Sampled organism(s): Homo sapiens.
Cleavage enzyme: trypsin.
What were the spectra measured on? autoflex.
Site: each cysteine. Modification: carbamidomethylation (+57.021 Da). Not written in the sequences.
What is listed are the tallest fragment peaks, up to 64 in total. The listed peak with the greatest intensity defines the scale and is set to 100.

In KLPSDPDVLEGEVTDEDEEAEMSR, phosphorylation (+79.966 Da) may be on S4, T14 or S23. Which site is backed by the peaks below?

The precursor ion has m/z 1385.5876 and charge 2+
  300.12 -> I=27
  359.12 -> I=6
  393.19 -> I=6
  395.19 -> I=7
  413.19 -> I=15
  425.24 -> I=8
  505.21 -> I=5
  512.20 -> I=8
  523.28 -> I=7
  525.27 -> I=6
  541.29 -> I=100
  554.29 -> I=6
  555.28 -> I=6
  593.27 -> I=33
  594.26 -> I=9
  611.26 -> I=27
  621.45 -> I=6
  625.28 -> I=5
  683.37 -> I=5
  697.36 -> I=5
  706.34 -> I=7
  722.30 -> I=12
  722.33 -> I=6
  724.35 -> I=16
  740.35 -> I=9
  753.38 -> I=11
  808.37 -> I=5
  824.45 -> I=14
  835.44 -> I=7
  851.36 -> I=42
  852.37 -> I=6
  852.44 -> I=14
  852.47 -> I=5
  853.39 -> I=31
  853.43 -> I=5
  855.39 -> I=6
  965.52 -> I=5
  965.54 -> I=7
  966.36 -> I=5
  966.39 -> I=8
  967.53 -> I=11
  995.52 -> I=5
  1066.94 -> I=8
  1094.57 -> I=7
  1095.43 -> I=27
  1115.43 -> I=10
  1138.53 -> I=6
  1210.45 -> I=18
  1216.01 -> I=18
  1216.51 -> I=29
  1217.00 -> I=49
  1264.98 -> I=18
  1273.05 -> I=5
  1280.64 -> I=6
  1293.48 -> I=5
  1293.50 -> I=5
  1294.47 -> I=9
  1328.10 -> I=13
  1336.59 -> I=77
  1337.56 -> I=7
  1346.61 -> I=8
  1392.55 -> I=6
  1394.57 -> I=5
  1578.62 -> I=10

The peptide is KLPSDPDVLEGEVT[Phospho]DEDEEAEMSR, with the modification on T14. Localization to T14 is in line with y5 at 593.27, y7 at 851.36 and y9 at 1095.43; localization to S23 is not. A modification at T14 accounts for b5 at 541.29, b7 at 753.38 and b8 at 852.44, whereas one at S4 does not.

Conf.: near certain, 99%
Ions assigned: 541.29 (b5), 1336.59 (p-98(2+)), 1217.00 (y22-98(2+) 2nd isotope), 851.36 (y7), 593.27 (y5), 1216.51 (y22-98(2+) isotope), 611.26 (int PSDPDV), 1095.43 (y9), 300.12 (int PSD), 1210.45 (y10), 1264.98 (y22(2+)), 1216.01 (y22-98(2+)), 852.44 (b8), 824.45 (a8), 722.30 (y6), 753.38 (b7), 1578.62 (y14-98), 1115.43 (y19(2+)), 512.20 (int PSDPD), 966.39 (y8), 425.24 (int PDVL), 523.28 (b5-18), 965.54 (b9), 1094.57 (b10), 1280.64 (b12), 1392.55 (y12-98), 393.19 (y3), 1293.50 (y11-98), 505.21 (y4-17)